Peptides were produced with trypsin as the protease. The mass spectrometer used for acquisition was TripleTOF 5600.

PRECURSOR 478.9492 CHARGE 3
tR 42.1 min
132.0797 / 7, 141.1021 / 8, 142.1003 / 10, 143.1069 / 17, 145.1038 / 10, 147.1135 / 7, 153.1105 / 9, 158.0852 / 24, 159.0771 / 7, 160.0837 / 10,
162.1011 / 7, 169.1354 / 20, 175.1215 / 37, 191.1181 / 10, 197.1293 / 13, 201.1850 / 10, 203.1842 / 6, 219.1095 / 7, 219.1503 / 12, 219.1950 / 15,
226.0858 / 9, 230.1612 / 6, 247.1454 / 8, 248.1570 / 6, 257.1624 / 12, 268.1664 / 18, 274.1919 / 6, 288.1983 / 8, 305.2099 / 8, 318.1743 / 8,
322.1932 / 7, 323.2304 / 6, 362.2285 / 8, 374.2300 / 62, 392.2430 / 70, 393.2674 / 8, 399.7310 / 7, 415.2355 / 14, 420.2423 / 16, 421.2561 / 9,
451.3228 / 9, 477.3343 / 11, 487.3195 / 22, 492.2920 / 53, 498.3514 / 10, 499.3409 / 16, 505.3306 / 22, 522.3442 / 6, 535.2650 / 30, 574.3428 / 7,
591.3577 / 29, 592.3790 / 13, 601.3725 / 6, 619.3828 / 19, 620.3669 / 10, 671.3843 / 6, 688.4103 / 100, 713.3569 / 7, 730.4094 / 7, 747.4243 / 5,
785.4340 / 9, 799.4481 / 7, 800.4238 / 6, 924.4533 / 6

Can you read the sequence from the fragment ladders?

The precursor ion (m/z 478.9492, charge 3+) has a neutral mass of 1433.826 Da.

With water plus a proton (19.018) as the starting point, the y ladder from the C-terminus reads:
y1 175.1215: +156.1037 = R
y2 274.1919: +99.0704 = V
y3 421.2561: +147.0642 = F
y4 492.2920: +71.0359 = A
y5 591.3577: +99.0657 = V
y6 688.4103: +97.0526 = P
From the end of the y ladder to the whole peptide (MH+): 746.42 = an open gap

The b ladder begins at 1.007 (a proton) and is read from the N-terminus:
b1 392.2430: +391.2357 = S with the terminal +304.21
b2 505.3306: +113.0876 = L/I
b3 619.3828: +114.0522 = N
b4 747.4243: +128.0415 = Q

The sequence assigned to this spectrum is (itraq8)-SINQPVAFVR, and its computed mass is 1433.830 Da. The masses do not tell L from I, so that choice is not read from the ladders.

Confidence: 0.99
Peaks accounted for: 175.1215 -> y1; 274.1919 -> y2; 421.2561 -> y3; 492.2920 -> y4; 591.3577 -> y5; 688.4103 -> y6; 392.2430 -> b1; 505.3306 -> b2; 619.3828 -> b3; 747.4243 -> b4; 257.1624 -> y2-NH3; 574.3428 -> y5-NH3; 671.3843 -> y6-NH3; 799.4481 -> y7-NH3; 487.3195 -> b2-H2O; 601.3725 -> b3-H2O; 730.4094 -> b4-NH3; 477.3343 -> a2; 169.1354 -> int(PV-CO); 197.1293 -> int(PV); 219.1503 -> int(FV-CO); 247.1454 -> int(FV); 268.1664 -> int(PVA); 415.2355 -> int(PVAF); 305.2099 -> intact tag